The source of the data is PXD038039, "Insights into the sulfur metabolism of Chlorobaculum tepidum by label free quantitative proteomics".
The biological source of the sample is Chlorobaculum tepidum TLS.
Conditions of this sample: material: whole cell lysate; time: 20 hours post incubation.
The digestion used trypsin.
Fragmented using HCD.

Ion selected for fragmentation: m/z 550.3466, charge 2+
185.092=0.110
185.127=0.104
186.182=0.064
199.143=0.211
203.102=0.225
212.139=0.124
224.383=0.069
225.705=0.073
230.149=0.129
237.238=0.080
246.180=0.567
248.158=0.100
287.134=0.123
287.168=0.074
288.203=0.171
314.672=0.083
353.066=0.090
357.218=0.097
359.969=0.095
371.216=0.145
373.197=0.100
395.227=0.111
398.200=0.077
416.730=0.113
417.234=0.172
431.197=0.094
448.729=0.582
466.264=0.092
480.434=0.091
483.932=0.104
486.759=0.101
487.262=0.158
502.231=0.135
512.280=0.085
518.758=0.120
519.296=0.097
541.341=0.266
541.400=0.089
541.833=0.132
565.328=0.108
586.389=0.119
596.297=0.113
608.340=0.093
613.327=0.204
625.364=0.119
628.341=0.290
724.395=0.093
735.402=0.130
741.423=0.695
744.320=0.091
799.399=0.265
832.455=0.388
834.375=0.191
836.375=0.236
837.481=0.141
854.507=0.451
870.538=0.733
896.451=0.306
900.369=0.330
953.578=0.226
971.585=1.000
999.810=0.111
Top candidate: KTGQVNLIVK [99%]
Formula: C49H90N14O14; Bonds covered: 8 of 9; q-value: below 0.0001; From protein: Cytochrome c (pscC, O07091); Protein's organism: Chlorobaculum tepidum; Order taken from the database: Q4-V5
Fragment ions: 212.139 b2-H2O | 230.149 b2 | 246.180 y2 | 287.134 int(TGQ) | 287.168 b3 | 314.672 b6++ | 371.216 b7++ | 398.200 b4-NH3 | 541.341 p-H2O++ | 541.833 p-NH3++ | 586.389 y5 | 628.341 b6 | 724.395 b7-NH3 | 741.423 b7 | 837.481 b8-NH3 | 854.507 b8 | 870.538 y8 | 953.578 b9 | 971.585 y9